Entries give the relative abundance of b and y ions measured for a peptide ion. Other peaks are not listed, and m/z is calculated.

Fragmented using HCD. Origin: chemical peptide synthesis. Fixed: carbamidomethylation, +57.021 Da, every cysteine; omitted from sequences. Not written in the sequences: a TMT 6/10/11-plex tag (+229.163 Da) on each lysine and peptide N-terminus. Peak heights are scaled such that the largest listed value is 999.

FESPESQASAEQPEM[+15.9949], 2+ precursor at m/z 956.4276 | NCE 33
```text
(1520.71 180) = b12
(1392.65 200) = b11
(1263.61 90) = b10
(1192.57 130) = b9
(1105.54 160) = b8
(1034.50 170) = b7
(906.44 100) = b6
(819.41 170) = b5
(593.31 200) = b3
(520.21 30) = y4
(506.28 130) = b2
(392.15 999) = y3
(377.24 50) = b1
(295.10 130) = y2
(166.05 160) = y1
```

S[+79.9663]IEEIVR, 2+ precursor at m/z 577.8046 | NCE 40
```text
(980.49 10) = b6
(768.34 220) = b4
(758.44 150) = y6
(645.36 130) = y5
(639.30 80) = b3
(516.31 240) = y4
(510.25 20) = b2
(397.17 160) = b1
(387.27 310) = y3
(274.19 100) = y2
(175.12 999) = y1
```

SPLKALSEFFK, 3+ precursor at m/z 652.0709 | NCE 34
```text
(1070.61 70) = y7
(999.57 110) = y6
(886.49 370) = y5
(819.51 939) = y10^2
(799.46 170) = y4
(789.97 190) = b10^2
(770.98 40) = y9^2
(716.43 390) = b9^2
(714.44 90) = y8^2
(670.41 410) = y3
(642.90 819) = b8^2
(578.38 420) = b7^2
(534.86 999) = b6^2
(527.34 40) = b3
(523.34 320) = y2
(478.32 500) = b5^2
(442.80 300) = b4^2
(376.28 320) = y1
(317.20 739) = b1
```

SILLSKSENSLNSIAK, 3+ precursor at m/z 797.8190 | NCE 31
```text
(1291.71 250) = y10
(1075.63 500) = y8
(1038.13 500) = y15^2
(1008.59 749) = b15^2
(981.59 749) = y14^2
(973.07 749) = b14^2
(961.59 250) = y7
(925.04 749) = y13^2
(916.53 999) = b13^2
(874.56 250) = y6
(873.01 749) = b12^2
(868.50 749) = y12^2
(824.99 250) = y11^2
(815.99 999) = b11^2
(761.47 999) = y5
(759.45 749) = b10^2
(715.93 500) = b9^2
(658.91 999) = b8^2
(656.45 500) = b4
(647.43 749) = y4
(560.40 500) = y3
(550.88 500) = b6^2
(543.37 500) = b3
(447.31 999) = y2
(430.29 500) = b2
(376.28 749) = y1
(317.20 500) = b1
```

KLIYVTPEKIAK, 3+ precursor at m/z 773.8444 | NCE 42
```text
(1506.93 80) = y9
(1402.87 50) = b8
(1343.87 60) = y8
(1244.80 160) = y7
(1176.78 220) = b6
(1143.75 420) = y6
(1075.73 330) = b5
(1046.70 70) = y5
(976.66 500) = b4
(972.63 60) = b11^2
(937.11 70) = b10^2
(917.65 200) = y4
(880.57 190) = b9^2
(867.05 100) = y11^2
(813.60 529) = b3
(810.51 30) = y10^2
(753.97 70) = y9^2
(701.94 40) = b8^2
(700.51 579) = b2
(622.90 210) = y7^2
(588.89 180) = b6^2
(587.43 999) = b1
(572.38 649) = y6^2
(560.40 420) = y3
(538.37 320) = b5^2
(523.85 30) = y5^2
(488.83 819) = b4^2
(459.33 290) = y4^2
(447.31 709) = y2
(407.30 749) = b3^2
(376.28 729) = y1
(350.76 410) = b2^2
(294.22 130) = b1^2
```

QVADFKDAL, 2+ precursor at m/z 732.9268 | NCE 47
```text
(1107.62 30) = y8
(1008.56 20) = y7
(937.52 20) = y6
(822.49 60) = y5
(790.43 40) = b5
(675.42 40) = y4
(643.36 370) = b4
(631.86 20) = b7^2
(528.33 110) = b3
(457.30 260) = b2
(358.23 999) = b1
```

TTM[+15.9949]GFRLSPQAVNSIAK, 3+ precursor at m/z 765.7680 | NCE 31
```text
(767.92 250) = b12^2
(761.47 749) = y5
(718.38 250) = b11^2
(647.43 500) = y4
(560.40 250) = y3
(447.31 999) = y2
(376.28 749) = y1
```

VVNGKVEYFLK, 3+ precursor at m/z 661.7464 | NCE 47
```text
(1027.60 120) = y6
(956.63 30) = b5
(928.53 100) = y5
(828.00 20) = y10^2
(799.49 260) = y4
(747.94 30) = b9^2
(721.44 20) = y8^2
(674.41 100) = b8^2
(636.43 210) = y3
(599.37 140) = b4
(592.87 290) = b7^2
(542.35 200) = b3
(528.35 80) = b6^2
(489.36 290) = y2
(478.82 190) = b5^2
(428.31 320) = b2
(376.28 709) = y1
(329.24 999) = b1
```

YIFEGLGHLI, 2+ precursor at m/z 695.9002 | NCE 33
```text
(1146.61 30) = b8
(1009.56 729) = b7
(952.53 200) = b6
(885.48 10) = y8
(839.45 160) = b5
(782.43 90) = b4
(653.39 50) = b3
(630.35 310) = b9^2
(609.37 20) = y6
(573.81 999) = b8^2
(506.32 60) = b2
(439.27 40) = y4
(393.23 50) = b1
(382.24 90) = y3
(245.19 40) = y2
```

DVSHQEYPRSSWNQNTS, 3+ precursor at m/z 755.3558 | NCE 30
```text
(1468.65 30) = y12
(1339.60 30) = y11
(1176.54 100) = y10
(1088.52 40) = b7
(1029.48 400) = b15^2
(972.46 729) = b14^2
(925.46 70) = b6
(908.43 999) = b13^2
(851.41 340) = b12^2
(796.42 30) = b5
(758.37 180) = b11^2
(714.86 30) = b10^2
(671.34 120) = b9^2
(668.36 370) = b4
(593.29 10) = b8^2
(563.24 20) = y5
(544.76 310) = b7^2
(531.30 210) = b3
(463.23 809) = b6^2
(444.27 60) = b2
(398.71 589) = b5^2
(345.20 120) = b1
(334.68 160) = b4^2
(321.14 60) = y3
(207.10 220) = y2
(106.05 30) = y1
```

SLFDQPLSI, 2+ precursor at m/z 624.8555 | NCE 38
```text
(1030.58 40) = b7
(917.49 30) = b6
(820.44 999) = b5
(819.42 20) = y7
(692.38 759) = b4
(577.35 320) = b3
(430.29 320) = b2
(429.27 60) = y4
(317.20 80) = b1
(219.13 220) = y2
(132.10 70) = y1
```

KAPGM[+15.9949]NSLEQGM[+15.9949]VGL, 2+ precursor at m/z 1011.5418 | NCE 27
```text
(1587.86 10) = b11
(1530.84 30) = b10
(1435.66 20) = y14
(1402.78 80) = b9
(1364.62 50) = y13
(1273.73 60) = b8
(1160.65 20) = b7
(1073.62 30) = b6
(959.57 40) = b5
(945.99 270) = b14^2
(917.48 829) = b13^2
(867.95 999) = b12^2
(862.43 20) = y8
(812.54 10) = b4
(794.43 380) = b11^2
(765.92 460) = b10^2
(749.35 50) = y7
(701.89 240) = b9^2
(658.47 410) = b2
(637.37 90) = b8^2
(620.31 110) = y6
(587.43 260) = b1
(580.83 40) = b7^2
(492.25 50) = y5
(435.23 60) = y4
(288.19 70) = y3
(189.12 10) = y2
```

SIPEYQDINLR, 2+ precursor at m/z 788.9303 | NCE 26
```text
(1402.74 70) = b10
(1289.66 50) = b9
(1260.66 110) = y10
(1175.61 70) = b8
(1147.57 999) = y9
(1062.53 509) = b7
(1050.52 30) = y8
(947.50 50) = b6
(921.48 130) = y7
(819.45 50) = b5
(758.42 50) = y6
(656.38 150) = b4
(630.83 30) = y10^2
(630.36 20) = y5
(574.29 40) = y9^2
(527.34 10) = b3
(515.33 579) = y4
(430.29 799) = b2
(402.25 20) = y3
(317.20 260) = b1
(288.20 20) = y2
(175.12 130) = y1
```

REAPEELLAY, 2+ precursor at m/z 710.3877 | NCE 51
```text
(1054.57 20) = b7
(941.49 410) = b6
(812.45 659) = b5
(683.40 60) = b4
(586.35 190) = b3
(527.79 20) = b7^2
(515.31 280) = b2
(471.25 480) = b6^2
(406.73 999) = b5^2
(386.27 410) = b1
(253.12 120) = y2
(182.08 679) = y1
```